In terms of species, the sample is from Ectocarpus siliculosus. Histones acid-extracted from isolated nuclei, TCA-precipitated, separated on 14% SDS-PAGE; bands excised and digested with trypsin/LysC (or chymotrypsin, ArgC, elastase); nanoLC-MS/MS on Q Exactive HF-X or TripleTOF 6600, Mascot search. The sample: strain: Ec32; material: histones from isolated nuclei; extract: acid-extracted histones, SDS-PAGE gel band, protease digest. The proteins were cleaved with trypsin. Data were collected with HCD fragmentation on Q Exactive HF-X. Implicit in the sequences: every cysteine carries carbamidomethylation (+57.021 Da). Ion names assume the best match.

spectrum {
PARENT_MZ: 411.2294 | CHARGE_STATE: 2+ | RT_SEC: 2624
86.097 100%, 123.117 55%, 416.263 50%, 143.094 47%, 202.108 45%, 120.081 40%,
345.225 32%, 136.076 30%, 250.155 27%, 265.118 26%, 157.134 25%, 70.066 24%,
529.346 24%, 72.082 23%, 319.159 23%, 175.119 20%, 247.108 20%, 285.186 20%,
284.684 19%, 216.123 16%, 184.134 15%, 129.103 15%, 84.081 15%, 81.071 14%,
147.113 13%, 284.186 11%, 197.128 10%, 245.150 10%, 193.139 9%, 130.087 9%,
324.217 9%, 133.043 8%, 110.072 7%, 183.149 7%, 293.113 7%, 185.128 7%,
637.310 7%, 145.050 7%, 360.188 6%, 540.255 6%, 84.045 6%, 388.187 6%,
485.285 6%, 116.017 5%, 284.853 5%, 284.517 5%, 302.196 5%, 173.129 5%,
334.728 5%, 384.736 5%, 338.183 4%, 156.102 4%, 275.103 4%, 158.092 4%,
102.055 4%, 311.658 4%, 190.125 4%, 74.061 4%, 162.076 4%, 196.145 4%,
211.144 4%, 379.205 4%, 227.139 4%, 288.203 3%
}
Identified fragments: 175.119 y1 +R, 288.203 y2 +L, 345.225 y3 +G, 416.263 y4 +A, 529.346 y5 +L, 293.113 b2 +EY, 158.092 y1-NH3, 275.103 b2-H2O, 388.187 b3-H2O, 102.055 a1, 265.118 a2, 84.045 imm(E-H2O), 86.097 imm(L/I), 136.076 imm(Y)
Shortlist:
1. EYLAGLR: confident, 98%
Calculated monoisotopic mass: 820.4443 Da; Error: -0.1 ppm; Explained intensity: 33%; Bonds covered: 5 of 6; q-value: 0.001; Species: Ectocarpus siliculosus